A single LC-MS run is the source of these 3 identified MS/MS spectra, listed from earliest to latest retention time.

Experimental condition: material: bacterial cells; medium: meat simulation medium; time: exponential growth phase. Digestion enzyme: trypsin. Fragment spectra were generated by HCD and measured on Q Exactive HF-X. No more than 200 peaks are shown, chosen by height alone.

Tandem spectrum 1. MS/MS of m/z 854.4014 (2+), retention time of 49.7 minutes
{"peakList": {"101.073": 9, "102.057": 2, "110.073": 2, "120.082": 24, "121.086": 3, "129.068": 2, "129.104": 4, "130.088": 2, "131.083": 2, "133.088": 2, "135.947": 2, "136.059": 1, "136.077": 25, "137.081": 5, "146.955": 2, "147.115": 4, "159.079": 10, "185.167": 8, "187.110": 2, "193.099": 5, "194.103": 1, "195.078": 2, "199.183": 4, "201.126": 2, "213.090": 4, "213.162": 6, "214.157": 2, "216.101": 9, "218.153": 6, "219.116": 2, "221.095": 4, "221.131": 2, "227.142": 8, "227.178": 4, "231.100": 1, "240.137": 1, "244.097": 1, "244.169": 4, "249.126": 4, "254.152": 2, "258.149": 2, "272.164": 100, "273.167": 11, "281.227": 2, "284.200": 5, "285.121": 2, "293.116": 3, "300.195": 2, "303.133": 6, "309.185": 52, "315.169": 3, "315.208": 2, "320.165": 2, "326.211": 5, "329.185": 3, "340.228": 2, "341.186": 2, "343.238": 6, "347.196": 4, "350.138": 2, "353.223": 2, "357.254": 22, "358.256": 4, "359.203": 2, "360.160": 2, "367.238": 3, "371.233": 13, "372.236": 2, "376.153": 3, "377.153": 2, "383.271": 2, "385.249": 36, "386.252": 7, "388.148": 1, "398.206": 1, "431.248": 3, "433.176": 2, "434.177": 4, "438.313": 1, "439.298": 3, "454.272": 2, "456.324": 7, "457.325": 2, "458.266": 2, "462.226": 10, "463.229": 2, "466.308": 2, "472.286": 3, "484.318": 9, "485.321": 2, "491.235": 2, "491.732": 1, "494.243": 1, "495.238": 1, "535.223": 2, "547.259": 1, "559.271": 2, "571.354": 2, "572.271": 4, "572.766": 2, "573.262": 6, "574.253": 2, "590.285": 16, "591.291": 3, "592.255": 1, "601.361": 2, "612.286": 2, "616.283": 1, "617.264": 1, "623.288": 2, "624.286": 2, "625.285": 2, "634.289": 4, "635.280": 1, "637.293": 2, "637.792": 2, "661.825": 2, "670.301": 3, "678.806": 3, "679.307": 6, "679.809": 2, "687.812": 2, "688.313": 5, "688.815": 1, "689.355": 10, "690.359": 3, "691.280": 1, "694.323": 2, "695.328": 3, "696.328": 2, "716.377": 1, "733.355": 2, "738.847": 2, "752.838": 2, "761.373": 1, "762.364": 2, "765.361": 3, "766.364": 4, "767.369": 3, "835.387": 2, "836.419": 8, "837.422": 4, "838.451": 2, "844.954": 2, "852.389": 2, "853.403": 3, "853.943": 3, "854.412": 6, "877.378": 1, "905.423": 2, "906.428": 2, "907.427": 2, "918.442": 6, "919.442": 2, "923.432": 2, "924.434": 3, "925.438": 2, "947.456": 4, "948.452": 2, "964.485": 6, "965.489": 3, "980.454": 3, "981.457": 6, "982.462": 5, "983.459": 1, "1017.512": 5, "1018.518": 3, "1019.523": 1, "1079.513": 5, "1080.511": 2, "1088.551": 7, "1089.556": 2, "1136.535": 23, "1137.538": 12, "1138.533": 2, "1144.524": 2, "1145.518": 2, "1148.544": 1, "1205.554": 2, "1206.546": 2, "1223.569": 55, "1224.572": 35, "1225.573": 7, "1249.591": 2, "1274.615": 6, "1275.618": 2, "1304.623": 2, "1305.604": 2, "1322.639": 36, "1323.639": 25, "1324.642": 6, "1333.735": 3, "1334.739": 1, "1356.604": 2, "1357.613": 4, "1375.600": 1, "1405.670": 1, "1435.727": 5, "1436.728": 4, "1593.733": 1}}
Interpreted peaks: 147.115: y1, 431.248: y3, 716.377: y6, 918.442: y8, 1017.512: y9, 1088.551: y10, 1405.670: y12, 303.133: b3, 434.177: b4, 129.104: y1-H2O, 130.088: y1-NH3, 285.121: b3-H2O, 101.073: Q immonium, 110.073: H immonium, 120.082: F immonium, 121.086: F immonium isotope, 919.442: y8 isotope, 1018.518: y9 isotope, 1019.523: y9 2nd isotope, 1089.556: y10 isotope
Peptide: SSQMWAVSDDGIHFK
Chance of being right: 0.90
Chemical formula: C75H110N20O24S
Precursor mass error: +9.4 ppm
Backbone bonds with an ion: 8 of 14
Stretches of unproven order: S1-Q3, S8-D9, D10-I12, H13-F14
Probably mixed in: TGLIVSGDQFVQDEAK, 2+, precursor 853.94. Ions: 159.079: b2, 218.153: y2, 272.164: b3, 347.196: y3, 385.249: b4, 462.226: y4, 484.318: b5, 571.354: b6, 590.285: y5, 689.355: y6, 836.419: y7, 964.485: y8, 1079.513: y9, 1136.535: y10, 1223.569: y11, 1322.639: y12, 1435.727: y13

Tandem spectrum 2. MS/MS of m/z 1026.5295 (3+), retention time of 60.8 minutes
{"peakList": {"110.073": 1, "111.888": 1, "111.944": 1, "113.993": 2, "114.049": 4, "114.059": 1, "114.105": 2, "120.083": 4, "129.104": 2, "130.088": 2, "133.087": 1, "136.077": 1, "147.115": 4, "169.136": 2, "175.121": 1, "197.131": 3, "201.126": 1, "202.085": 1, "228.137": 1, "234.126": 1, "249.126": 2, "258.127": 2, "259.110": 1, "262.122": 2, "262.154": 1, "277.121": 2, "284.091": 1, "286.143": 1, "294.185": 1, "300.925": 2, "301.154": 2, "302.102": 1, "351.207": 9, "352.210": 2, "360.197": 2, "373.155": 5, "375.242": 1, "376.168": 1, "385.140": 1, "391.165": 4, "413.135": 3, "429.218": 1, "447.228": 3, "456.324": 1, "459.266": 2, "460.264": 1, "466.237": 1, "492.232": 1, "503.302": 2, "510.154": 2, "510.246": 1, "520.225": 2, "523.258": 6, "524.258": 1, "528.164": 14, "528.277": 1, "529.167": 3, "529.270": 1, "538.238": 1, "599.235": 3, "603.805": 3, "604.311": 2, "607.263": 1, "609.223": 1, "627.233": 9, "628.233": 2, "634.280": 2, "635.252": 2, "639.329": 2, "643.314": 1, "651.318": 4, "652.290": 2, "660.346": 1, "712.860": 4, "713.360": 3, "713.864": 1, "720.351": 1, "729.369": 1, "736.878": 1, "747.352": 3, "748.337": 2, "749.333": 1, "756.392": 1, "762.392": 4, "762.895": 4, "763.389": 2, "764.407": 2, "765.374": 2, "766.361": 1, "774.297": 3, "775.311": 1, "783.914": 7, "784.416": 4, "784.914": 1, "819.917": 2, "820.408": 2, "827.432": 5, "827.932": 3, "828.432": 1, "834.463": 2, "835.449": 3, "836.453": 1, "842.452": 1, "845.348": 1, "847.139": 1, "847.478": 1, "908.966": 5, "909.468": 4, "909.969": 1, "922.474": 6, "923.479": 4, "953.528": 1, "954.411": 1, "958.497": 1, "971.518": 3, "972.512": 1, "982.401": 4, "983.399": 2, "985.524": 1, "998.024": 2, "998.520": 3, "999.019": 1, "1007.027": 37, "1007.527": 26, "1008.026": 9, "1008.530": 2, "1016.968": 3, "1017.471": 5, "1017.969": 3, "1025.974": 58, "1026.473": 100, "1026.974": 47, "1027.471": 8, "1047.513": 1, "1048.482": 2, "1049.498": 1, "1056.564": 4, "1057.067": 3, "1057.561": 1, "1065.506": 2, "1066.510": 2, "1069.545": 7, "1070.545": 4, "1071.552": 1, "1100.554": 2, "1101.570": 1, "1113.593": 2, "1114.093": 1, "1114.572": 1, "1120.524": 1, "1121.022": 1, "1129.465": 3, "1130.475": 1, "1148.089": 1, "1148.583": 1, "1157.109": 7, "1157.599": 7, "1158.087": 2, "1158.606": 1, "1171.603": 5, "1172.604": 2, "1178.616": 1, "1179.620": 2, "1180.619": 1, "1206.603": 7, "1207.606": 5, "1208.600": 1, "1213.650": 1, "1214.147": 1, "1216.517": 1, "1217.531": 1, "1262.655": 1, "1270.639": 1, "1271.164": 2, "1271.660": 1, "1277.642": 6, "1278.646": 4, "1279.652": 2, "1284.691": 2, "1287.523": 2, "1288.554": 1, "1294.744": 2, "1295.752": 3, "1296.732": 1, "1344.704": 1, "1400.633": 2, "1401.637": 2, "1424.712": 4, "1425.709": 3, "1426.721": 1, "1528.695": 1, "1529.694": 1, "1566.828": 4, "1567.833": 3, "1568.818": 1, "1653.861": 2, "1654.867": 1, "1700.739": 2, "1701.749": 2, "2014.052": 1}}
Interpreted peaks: 175.121: y1, 262.154: y2, 375.242: y3, 503.302: y4, 834.463: y7, 971.518: y8, 1100.554: y9, 1171.603: y10, 1284.691: y11, 1566.828: y14, 783.914: y14²⁺, 1653.861: y15, 827.432: y15²⁺, 908.966: y16²⁺, 958.497: y17²⁺, 1007.027: y18²⁺, 1056.564: y19²⁺, 1113.593: y20²⁺, 1157.109: y21²⁺, 1213.650: y22²⁺, 277.121: b2, 391.165: b3, 538.238: b4, 652.290: b5, 765.374: b6, 1065.506: b9, 1424.712: b12, 953.528: y8-H2O, 998.024: y18-H2O²⁺, 998.520: y18-NH3²⁺, 1148.089: y21-H2O²⁺, 259.110: b2-H2O, 373.155: b3-H2O, 520.225: b4-H2O, 634.280: b5-H2O, 635.252: b5-NH3, 747.352: b6-H2O, 748.337: b6-NH3, 1047.513: b9-H2O, 1048.482: b9-NH3, 249.126: a2, 169.136: internal VP-CO, 197.131: internal VP, 201.126: internal IS, 202.085: internal SN, 228.137: internal NI, 234.126: internal FN-CO, 262.122: internal FN, 301.154: internal SNV, 360.197: internal PVY, 376.168: internal NFN, 447.228: internal PVYS, 459.266: internal VPVY, 110.073: H immonium, 120.083: F immonium, 136.077: Y immonium, 784.416: y14²⁺ isotope, 784.914: y14²⁺ 2nd isotope, 827.932: y15²⁺ isotope, 828.432: y15²⁺ 2nd isotope, 909.468: y16²⁺ isotope, 909.969: y16²⁺ 2nd isotope, 972.512: y8 isotope, 999.019: y18-NH3²⁺ isotope, 1007.527: y18²⁺ isotope, 1008.026: y18²⁺ 2nd isotope, 1008.530: y18²⁺ 3rd isotope, 1057.067: y19²⁺ isotope, 1057.561: y19²⁺ 2nd isotope, 1066.510: b9 isotope, 1114.093: y20²⁺ isotope, 1148.583: y21-H2O²⁺ isotope, 1172.604: y10 isotope, 1214.147: y22²⁺ isotope, 1425.709: b12 isotope, 1426.721: b12 2nd isotope, 1567.833: y14 isotope, 1654.867: y15 isotope
Peptide: EFNFNISNVPVYSPNAIAEHSMIQLSR
Chance of being right: 0.90
Chemical formula: C137H209N37O42S
Precursor mass error: +19.2 ppm
Backbone bonds with an ion: 21 of 26
Stretches of unproven order: E1-F2, P14-A16, S21-I23

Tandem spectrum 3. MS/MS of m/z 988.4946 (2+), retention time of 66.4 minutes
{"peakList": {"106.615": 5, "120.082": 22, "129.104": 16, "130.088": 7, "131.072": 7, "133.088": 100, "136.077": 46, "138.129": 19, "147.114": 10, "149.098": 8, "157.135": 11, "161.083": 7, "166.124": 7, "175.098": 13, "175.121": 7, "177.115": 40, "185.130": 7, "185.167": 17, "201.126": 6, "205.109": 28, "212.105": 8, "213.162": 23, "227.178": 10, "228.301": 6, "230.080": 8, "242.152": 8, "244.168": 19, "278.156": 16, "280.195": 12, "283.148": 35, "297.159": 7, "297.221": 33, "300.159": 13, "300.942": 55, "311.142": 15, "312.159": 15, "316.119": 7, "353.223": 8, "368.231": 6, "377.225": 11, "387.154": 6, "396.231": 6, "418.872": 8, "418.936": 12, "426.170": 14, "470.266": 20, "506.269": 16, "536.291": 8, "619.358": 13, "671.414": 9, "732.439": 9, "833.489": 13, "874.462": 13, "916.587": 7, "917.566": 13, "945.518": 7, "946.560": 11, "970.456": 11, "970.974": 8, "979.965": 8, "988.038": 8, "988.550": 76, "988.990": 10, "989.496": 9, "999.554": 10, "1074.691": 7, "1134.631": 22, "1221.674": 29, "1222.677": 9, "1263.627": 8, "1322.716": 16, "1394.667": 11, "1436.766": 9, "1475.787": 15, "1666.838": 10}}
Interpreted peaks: 147.114: y1, 278.156: y2, 377.225: y3, 506.269: y4, 619.358: y5, 732.439: y6, 833.489: y7, 1134.631: y10, 1221.674: y11, 1322.716: y12, 1436.766: y13, 311.142: b2, 426.170: b3, 129.104: y1-H2O, 130.088: y1-NH3, 283.148: a2, 979.965: p-NH3²⁺, 120.082: F immonium, 136.077: Y immonium, 1222.677: y11 isotope
Peptide: YFDNNTSGMITLLEVMK
Chance of being right: 0.99
Chemical formula: C87H138N20O28S2
Precursor mass error: +16.0 ppm
Backbone bonds with an ion: 13 of 16
Stretches of unproven order: Y1-F2, G8-I10